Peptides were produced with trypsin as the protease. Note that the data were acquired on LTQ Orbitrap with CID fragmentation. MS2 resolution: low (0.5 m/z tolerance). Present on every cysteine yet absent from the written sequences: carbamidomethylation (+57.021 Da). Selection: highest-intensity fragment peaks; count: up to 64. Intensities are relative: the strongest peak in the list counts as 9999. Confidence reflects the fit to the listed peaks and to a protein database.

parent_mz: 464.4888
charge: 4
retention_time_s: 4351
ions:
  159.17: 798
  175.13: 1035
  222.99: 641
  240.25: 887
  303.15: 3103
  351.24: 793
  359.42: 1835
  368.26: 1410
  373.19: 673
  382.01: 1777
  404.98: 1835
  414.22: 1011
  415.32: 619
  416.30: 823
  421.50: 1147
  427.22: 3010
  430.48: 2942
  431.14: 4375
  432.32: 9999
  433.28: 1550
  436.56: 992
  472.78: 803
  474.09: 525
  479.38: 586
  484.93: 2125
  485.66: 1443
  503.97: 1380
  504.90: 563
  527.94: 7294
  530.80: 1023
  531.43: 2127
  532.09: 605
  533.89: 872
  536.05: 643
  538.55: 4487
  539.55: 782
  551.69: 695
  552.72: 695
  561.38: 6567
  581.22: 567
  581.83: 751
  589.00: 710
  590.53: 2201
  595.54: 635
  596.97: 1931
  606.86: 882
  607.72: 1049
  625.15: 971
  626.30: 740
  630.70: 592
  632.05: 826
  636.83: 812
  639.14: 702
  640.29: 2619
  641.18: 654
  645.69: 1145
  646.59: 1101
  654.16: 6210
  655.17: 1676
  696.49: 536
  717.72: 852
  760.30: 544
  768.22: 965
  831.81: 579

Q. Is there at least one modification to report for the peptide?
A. No, nothing to report.

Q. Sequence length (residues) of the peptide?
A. It contains 14 residues.

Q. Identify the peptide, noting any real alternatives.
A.
- QKEQEHMINWVEKR [high]

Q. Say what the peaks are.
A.
y1 175.13
y2 303.15
y3 432.32
y4 531.43
y6^2 416.30
y7^2 472.78
y8^2 538.55
y9^2 606.86
y12^3 533.89
y3-18 414.22
b2-17 240.25
b3-18 368.26
b8-18^2 503.97
y5^2 or y8^3 359.42
Imm-W 159.17
y3 M+1 433.28

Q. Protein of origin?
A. ATP synthase peripheral stalk subunit b, mitochondrial (ATP5PB, P13619), residues 209 to 222.

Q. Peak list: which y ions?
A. y1, y2, y3, y4, y6, y7, y8, y9 and y12.

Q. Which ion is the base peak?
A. At m/z 432.32 the ion is y3, which denotes the last 3 residues (EKR), charge 1+.